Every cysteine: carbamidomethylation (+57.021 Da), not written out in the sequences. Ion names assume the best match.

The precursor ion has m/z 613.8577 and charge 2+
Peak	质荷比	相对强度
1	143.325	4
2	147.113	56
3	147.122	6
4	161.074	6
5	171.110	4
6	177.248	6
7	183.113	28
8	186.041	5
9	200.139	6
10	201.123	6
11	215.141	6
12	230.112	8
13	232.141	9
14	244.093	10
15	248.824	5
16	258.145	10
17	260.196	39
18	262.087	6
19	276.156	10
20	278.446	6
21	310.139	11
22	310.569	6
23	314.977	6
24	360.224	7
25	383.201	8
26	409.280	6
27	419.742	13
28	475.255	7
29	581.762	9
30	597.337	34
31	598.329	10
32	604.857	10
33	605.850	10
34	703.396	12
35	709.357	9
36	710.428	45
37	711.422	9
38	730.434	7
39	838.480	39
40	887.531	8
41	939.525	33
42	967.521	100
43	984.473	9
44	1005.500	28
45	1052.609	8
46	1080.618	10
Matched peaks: 147.113 y1; 260.196 y2; 383.201 b3; 597.337 b5; 710.428 b6; 838.480 b7; 419.742 b7++; 967.521 b8; 1080.618 b9; 1052.609 y9-H2O; 475.255 b8-H2O++; 939.525 a8; 604.857 prec-H2O++; 215.141 int(TL)
Candidate sequences:
1) RPETLLQEIK (confident)
Modifications: none; Formula: C54H95N15O17; Calculated monoisotopic mass: 1225.7030 Da; Error: -1.8 ppm; Share of listed intensity explained: 59%; Backbone bonds with an ion: 6 of 9; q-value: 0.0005; Protein match: PLD phosphodiesterase domain-containing protein (B9G79_01555, A0A1Z3N4E1); Location: 51-60; Species: Bdellovibrio bacteriovorus; Observed mass: 1225.701 Da; Order taken from the database: R1-E3, T4-L5

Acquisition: Conditions of this sample: organism: Bdellovibrio bacteriovorus; material: cells; extract: whole cell extract; method: Q Exactive, HCD, 120 min gradient. Peptides were produced with trypsin as the protease. Fragmented using HCD.